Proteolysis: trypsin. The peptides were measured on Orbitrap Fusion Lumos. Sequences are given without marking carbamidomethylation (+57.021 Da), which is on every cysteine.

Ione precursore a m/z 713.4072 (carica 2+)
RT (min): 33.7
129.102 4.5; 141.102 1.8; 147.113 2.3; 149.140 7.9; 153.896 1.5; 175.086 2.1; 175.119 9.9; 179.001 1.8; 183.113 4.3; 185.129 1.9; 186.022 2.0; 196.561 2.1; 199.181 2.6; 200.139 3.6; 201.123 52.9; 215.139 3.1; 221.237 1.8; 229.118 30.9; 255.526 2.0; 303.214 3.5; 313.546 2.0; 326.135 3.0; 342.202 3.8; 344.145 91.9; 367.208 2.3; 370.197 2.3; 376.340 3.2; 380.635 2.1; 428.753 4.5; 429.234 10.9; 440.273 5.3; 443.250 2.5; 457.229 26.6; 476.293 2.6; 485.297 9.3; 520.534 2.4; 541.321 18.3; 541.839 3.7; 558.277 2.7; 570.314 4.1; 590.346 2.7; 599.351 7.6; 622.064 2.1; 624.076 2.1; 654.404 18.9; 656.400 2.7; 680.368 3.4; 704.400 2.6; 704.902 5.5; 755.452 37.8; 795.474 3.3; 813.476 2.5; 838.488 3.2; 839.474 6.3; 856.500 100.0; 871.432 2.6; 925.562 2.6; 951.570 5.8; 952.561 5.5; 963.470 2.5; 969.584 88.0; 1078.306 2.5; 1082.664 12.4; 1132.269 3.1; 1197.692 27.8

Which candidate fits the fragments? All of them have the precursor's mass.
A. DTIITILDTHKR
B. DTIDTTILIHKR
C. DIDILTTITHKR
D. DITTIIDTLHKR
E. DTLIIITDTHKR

DIDILTTITHKR, candidate C. Matched b and y ions by option: 5 for A, 3 for B, 18 for C, 7 for D and 5 for E.

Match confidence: 0.99
Matched peaks:
| m/z | ion |
|---|---|
| 856.50 | y7 |
| 344.15 | b3 |
| 969.58 | y8 |
| 201.12 | a2 |
| 755.45 | y6 |
| 229.12 | b2 |
| 1197.69 | y10 |
| 457.23 | b4 |
| 654.40 | y5 |
| 541.32 | y4 |
| 1082.66 | y9 |
| 429.23 | a4 |
| 175.12 | y1 |
| 485.30 | y8^2 |
| 599.35 | y10^2 |
| 839.47 | y7-17 |
| 951.57 | y8-18 |
| 952.56 | y8-17 |
| 440.27 | y3 |
| 428.75 | y7^2 |
| 570.31 | b5 |
| 342.20 | internal IDI |
| 541.84 | y9^2 |
| 303.21 | y2 |
| 838.49 | y7-18 |
| 215.14 | internal LT |
| 326.14 | b3-18 |
| 590.35 | y10-18^2 |
| 476.29 | y8-18^2 |
| 704.40 | p-18^2 |
| 443.25 | internal DILT |
| 367.21 | internal THK |